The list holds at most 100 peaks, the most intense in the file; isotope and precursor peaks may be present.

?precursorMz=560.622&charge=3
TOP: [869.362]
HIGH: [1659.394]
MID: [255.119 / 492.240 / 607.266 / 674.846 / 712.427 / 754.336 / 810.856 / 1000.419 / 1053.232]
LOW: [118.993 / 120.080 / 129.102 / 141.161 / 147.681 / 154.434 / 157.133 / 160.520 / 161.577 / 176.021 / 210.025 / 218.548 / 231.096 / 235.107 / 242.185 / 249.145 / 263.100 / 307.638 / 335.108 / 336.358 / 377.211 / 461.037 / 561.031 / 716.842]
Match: LKELDLVDFDDTTR (confidence 0.99)
Chemical formula: C73H118N18O27 | Explained intensity: 56% | Bond coverage: 7 of 13 | Protein match: Small ribosomal subunit protein uS2 (rpsB, A0AAI9EK97) | Protein's organism: Clavibacter nebraskensis | Measured neutral mass: 1678.844 Da
Peak identities: 377.211 (y3+ +TTR), 492.240 (y4+ +D), 607.266 (y5+ +D), 754.336 (y6+ +F), 869.362 (y7+ +D), 242.185 (b2+ +LK), 712.427 (b6+), 235.107 (int DF-CO), 263.100 (int DF), 120.080 (F immonium)

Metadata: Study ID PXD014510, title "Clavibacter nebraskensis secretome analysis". The sample derives from Clavibacter nebraskensis NCPPB 2581. Secretomes of a highly aggressive and a weakly aggressive Clavibacter nebraskensis strain were compared after growth in host (corn) and non-host (tomato) xylem sap. The design crosses two strains with two xylem sap media, with biological replicates, analysed by bottom-up proteomics. The digesting enzyme was trypsin. Instrument of acquisition: Q Exactive.